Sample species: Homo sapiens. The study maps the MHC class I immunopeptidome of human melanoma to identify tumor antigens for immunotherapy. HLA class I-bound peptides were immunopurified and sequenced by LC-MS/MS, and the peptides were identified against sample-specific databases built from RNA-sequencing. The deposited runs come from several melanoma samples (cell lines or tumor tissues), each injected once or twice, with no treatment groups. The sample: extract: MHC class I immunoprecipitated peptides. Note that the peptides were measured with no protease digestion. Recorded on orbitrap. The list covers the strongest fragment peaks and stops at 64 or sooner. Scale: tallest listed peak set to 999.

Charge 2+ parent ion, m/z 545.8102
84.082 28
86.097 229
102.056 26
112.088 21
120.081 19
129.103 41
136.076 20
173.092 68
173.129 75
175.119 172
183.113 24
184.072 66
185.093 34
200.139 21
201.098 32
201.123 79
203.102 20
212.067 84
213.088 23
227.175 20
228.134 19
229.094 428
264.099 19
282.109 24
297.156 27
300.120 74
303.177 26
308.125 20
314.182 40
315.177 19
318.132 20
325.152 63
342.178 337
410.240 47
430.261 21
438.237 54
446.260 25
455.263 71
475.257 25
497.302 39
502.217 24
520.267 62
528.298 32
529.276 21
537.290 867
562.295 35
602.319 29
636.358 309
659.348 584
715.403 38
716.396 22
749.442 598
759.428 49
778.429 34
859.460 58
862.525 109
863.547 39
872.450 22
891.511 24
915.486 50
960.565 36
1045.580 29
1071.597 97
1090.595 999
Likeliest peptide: NNILVPHQR (secure, 99%)
Error: +1.4 ppm
Matched intensity: 53%
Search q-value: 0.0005
Neutral mass: 1089.606 Da
Residues whose order the peaks leave open: P6-H7
What each peak is:
mz,ion
86.097,imm(L/I)
112.088,imm(R-NH3)
175.119,y1
200.139,internal-NI-CO
201.098,a2
212.067,b2-NH3
227.175,internal-IL
228.134,internal-NI
229.094,b2
303.177,y2
314.182,a3
325.152,b3-NH3
342.178,b3
438.237,b4-NH3
455.263,b4
520.267,y4-NH3
537.290,y4
636.358,y5
749.442,y6
862.525,y7